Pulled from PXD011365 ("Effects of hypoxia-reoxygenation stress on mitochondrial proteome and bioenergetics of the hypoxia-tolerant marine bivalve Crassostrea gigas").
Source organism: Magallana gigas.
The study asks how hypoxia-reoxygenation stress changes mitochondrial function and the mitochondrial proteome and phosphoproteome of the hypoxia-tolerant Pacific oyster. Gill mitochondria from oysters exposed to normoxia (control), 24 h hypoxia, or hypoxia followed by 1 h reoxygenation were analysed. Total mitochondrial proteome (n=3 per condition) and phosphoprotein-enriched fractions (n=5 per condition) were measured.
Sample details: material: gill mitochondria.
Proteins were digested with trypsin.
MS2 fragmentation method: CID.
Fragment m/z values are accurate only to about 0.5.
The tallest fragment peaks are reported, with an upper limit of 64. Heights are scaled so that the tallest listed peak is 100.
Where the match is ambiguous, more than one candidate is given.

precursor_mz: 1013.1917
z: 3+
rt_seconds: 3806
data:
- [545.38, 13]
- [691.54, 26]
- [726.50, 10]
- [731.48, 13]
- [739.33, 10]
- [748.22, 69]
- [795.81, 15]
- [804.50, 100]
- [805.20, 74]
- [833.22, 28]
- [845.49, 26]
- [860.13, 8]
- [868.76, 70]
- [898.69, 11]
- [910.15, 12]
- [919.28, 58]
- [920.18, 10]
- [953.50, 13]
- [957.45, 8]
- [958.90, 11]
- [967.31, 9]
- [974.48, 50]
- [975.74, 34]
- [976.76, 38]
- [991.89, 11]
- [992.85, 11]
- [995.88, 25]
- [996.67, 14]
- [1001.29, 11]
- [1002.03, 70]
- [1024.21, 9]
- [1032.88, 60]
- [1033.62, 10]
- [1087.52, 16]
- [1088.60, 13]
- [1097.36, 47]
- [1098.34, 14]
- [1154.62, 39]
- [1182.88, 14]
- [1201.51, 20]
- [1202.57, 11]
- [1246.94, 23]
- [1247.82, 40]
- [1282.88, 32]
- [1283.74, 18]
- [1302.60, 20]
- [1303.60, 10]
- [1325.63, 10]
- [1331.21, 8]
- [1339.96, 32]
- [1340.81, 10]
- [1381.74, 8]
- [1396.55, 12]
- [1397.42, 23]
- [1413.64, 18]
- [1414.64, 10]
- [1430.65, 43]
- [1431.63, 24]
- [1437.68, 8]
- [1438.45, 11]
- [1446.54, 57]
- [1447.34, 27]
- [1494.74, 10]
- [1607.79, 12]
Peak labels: 545.38 is y5; 731.48 is y7; 845.49 is y8; 974.48 is y9; 1087.52 is y10; 1201.51 is y11; 1302.60 is y12; 1430.65 is y14; 726.50 is b6; 953.50 is b8; 1154.62 is b10; 1381.74 is b12; 691.54 is b12^2; 1494.74 is b13; 748.22 is b13^2; 1607.79 is b14; 804.50 is b14^2; 833.22 is b15^2; 868.76 is b16^2; 919.28 is b17^2; 1032.88 is b19^2; 1097.36 is b20^2; 1182.88 is b22^2; 1282.88 is b24^2; 1339.96 is b25^2; 1446.54 is b27^2; 957.45 is y9-17; 910.15 is b17-18^2; 1088.60 is y10 13C; 1202.57 is y11 13C; 1303.60 is y12 13C; 1431.63 is y14 13C
ID: FRGHLDNISNNLLIGATNIENGEANNVK
P(correct): 0.99
Lower-ranked matches: none found
PTMs: none
Molecular formula: C129H209N41O44
Error: +5.1 ppm
Explained intensity: 61%
Residues the ladder does not order: F1-D6, N7-I8, S9-N10, N11-L12, N26-V27